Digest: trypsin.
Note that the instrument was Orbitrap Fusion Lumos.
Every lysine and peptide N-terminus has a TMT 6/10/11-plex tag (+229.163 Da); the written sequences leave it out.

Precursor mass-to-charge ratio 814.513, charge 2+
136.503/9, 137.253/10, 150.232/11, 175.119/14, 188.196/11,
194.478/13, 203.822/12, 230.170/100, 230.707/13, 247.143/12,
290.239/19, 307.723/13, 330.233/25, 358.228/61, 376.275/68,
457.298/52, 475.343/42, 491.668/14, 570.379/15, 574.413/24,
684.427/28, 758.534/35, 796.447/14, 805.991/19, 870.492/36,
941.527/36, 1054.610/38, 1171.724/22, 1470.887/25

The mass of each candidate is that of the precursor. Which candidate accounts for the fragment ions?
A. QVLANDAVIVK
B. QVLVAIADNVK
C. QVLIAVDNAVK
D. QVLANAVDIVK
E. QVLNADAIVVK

E, which is QVLNADAIVVK.

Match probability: 0.99
Peaks accounted for: 376.28 (y1+), 475.34 (y2+), 574.41 (y3+), 758.53 (y5+), 1171.72 (y9+), 358.23 (b1+), 457.30 (b2+), 570.38 (b3+), 684.43 (b4+), 870.49 (b6+), 941.53 (b7+), 1054.61 (b8+), 330.23 (a1+), 805.99 (prec-NH3++), 230.17 (whole tag)